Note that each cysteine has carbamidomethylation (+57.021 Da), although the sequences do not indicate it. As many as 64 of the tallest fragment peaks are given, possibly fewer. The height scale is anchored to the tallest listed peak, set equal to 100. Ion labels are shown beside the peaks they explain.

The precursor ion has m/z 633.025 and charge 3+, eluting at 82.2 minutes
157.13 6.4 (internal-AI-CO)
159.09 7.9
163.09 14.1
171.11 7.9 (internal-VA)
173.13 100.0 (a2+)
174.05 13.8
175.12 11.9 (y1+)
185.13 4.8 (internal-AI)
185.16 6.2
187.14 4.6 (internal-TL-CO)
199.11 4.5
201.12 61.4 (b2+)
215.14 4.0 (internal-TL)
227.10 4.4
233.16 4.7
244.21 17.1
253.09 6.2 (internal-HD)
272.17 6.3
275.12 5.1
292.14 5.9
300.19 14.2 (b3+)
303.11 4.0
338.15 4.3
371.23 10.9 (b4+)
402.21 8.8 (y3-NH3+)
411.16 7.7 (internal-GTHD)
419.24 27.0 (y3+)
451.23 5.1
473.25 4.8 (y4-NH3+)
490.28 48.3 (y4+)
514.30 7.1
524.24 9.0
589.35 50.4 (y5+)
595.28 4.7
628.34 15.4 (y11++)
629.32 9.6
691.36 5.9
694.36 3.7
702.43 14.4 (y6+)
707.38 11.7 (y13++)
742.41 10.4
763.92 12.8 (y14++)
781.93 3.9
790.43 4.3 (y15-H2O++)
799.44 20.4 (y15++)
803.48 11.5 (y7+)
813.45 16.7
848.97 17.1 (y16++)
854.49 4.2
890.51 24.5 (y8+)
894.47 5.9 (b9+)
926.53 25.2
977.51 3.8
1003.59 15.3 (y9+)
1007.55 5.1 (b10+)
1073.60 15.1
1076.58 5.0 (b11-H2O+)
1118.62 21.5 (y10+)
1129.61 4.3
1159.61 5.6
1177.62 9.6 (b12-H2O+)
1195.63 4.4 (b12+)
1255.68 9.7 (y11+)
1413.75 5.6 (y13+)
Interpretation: SLVAIGTHDLSTLVAPFR [0.99]
Elemental formula: C86H141N23O25
Calculated monoisotopic mass: 1896.0469 Da
Bonds covered: 14 of 17
Protein: phenylalanine--tRNA ligase (EHI_002130, C4M828)
Protein positions: 136-153
Protein's organism: Entamoeba histolytica
Observed mass: 1896.053 Da
Residues the ladder does not order: S1-L2, G6-T7, P16-F17

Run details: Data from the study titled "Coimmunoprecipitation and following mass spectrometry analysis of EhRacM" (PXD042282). Source organism: Entamoeba histolytica HM-1:IMSS. Sample conditions: strain: HM-1:IMSS; material: trophozoites; genotype: empty vector (pEhEx-HA mock); treatment: DSP crosslinking; medium: BIS medium; extract: anti-HA co-immunoprecipitation eluate. The peptides result from digestion with trypsin. The mass spectrometer was Orbitrap Fusion Lumos.